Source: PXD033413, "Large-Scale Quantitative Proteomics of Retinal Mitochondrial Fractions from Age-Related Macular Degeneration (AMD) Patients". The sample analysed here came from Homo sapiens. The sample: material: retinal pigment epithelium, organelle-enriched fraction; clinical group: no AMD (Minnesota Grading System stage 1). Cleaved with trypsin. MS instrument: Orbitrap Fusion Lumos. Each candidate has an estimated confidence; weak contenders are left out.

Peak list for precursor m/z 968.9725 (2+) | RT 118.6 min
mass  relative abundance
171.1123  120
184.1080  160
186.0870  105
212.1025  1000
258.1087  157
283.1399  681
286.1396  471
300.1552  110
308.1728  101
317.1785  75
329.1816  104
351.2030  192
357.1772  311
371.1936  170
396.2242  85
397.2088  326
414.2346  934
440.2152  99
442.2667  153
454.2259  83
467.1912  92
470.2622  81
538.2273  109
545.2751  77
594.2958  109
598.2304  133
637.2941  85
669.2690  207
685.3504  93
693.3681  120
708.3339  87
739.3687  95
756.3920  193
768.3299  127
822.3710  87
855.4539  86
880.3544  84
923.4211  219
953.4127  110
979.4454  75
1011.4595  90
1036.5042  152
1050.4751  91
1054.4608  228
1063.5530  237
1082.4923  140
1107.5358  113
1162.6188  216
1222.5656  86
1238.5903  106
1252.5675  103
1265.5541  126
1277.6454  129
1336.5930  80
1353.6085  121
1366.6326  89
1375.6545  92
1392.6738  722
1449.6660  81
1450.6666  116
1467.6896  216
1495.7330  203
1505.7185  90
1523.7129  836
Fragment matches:
  317.18 y3 +NAL
  414.23 y4 +P
  545.28 y5 +M
  1011.46 y9
  1082.49 y10 +A
  1366.63 y13 +NAV
  1467.69 y14 +T
  171.11 b2 +VA
  286.14 b3 +D
  357.18 b4 +A
  470.26 b5 +L
  685.35 b7 +TN
  756.39 b8 +A
  855.45 b9 +V
  1063.55 b11 +AH
  1162.62 b12 +V
  1277.65 b13 +D
  1392.67 b14 +D
  1523.71 b15 +M
  300.16 y3-NH3
  396.22 y4-H2O
  397.21 y4-NH3
  1449.67 y14-H2O
  1450.67 y14-NH3
  1375.65 b14-NH3
  329.18 a4
  442.27 a5
  184.11 internal-PN-CO
  186.09 internal-NA
  212.10 internal-PN
  258.11 internal-ADA
  283.14 internal-PNA
  308.17 internal-VAH
  371.19 internal-ADAL
  467.19 internal-HVDD
Top candidate: VADALTNAVAHVDDMPNAL, 0.99
Formula: C82H133N23O29S | Monoisotopic mass: 1935.9360 Da | Precursor error: -2.9 ppm | Bonds covered: 15 of 18 | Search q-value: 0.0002 | Protein: Hemoglobin subunit alpha (HBA1, P69905) | Protein positions: 63-81 | Organism: Homo sapiens | Residues the ladder does not order: V1-A2, N17-L19